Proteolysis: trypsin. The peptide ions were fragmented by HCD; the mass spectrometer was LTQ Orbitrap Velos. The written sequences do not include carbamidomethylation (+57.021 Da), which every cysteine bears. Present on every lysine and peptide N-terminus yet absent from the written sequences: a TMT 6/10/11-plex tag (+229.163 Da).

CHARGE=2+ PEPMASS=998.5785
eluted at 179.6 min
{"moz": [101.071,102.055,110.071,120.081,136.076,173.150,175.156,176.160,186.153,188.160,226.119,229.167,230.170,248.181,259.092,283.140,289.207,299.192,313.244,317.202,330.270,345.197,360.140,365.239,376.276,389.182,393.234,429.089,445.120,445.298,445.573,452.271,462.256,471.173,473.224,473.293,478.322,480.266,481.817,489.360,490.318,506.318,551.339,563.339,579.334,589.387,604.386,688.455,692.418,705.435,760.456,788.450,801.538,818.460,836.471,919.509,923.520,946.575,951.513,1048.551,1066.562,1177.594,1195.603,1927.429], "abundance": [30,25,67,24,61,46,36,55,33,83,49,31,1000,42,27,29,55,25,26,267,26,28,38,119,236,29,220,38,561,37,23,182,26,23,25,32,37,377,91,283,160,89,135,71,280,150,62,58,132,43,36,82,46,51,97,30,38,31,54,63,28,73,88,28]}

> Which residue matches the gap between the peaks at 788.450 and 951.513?
Here the gap is 163.063, a match for tyrosine (Y) with its residue mass of 163.063.

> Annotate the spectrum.
101.071 (Imm-Q); 136.076 (Imm-Y); 230.170 (intact tag); 283.140 (GPQ internal); 365.239 (a1); 376.276 (y1); 389.182 (PQY internal); 393.234 (b1); 478.322 (a2); 489.360 (y2); 506.318 (b2); 563.339 (b3); 604.386 (y3); 705.435 (y4); 760.456 (a5); 788.450 (b5); 923.520 (a6); 946.575 (y7); 951.513 (b6)

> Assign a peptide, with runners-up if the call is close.
YLGPQYVAGITN(+0.98)LK [confident]